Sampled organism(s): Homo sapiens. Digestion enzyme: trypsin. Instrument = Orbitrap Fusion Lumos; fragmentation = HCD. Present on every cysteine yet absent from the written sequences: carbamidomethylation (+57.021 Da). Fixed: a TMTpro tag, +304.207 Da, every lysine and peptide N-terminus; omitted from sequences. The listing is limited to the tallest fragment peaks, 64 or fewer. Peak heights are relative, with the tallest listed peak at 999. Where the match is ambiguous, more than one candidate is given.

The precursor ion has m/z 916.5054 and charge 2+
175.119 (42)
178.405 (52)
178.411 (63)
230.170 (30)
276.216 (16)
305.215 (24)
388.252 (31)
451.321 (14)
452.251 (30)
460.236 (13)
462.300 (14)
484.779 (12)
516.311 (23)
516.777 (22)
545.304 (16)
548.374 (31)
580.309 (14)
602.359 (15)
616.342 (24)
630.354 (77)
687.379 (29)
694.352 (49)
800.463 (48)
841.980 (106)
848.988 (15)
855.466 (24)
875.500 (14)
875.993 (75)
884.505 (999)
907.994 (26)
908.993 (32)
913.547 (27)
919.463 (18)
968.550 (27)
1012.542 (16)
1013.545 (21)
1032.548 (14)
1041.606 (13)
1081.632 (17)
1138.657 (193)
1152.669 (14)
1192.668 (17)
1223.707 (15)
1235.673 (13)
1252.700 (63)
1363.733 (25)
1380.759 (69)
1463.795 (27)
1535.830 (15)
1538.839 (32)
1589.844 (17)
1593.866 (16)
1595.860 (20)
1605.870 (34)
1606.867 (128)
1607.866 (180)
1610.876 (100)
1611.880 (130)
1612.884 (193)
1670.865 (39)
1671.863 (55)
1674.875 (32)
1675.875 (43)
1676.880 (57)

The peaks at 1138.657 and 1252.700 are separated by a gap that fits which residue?
The gap equals 114.043 and corresponds to asparagine (N), which has a residue mass of 114.043.

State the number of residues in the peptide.
Residue count: 13.

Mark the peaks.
{"884.505": "precursor-CH4SO++", "1138.657": "y10", "630.354": "b3-CH4SO", "1380.759": "y12", "1252.700": "y11", "694.352": "b3", "800.463": "y7", "175.119": "y1", "452.251": "b1", "687.379": "y6", "913.547": "y8", "968.550": "b6-CH4SO", "907.994": "precursor-NH3++", "1363.733": "y12-NH3", "305.215": "tag ion", "855.466": "b5-CH4SO", "616.342": "y5", "516.311": "b2-CH4SO", "919.463": "b5", "1081.632": "b7-CH4SO", "545.304": "y4", "1223.707": "b9-CH4SO", "580.309": "b2", "1152.669": "b8-CH4SO", "1032.548": "b6", "1235.673": "y11-NH3", "1041.606": "y9"}

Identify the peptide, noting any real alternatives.
- M(ox)QNPQILAALQER, 0.99

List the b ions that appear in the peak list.
b1, b2, b3, b5 and b6.

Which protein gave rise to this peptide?
Nucleosome assembly protein 1-like 1 (NAP1L1, P55209), residues 43 to 55.

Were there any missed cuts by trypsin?
No missed sites.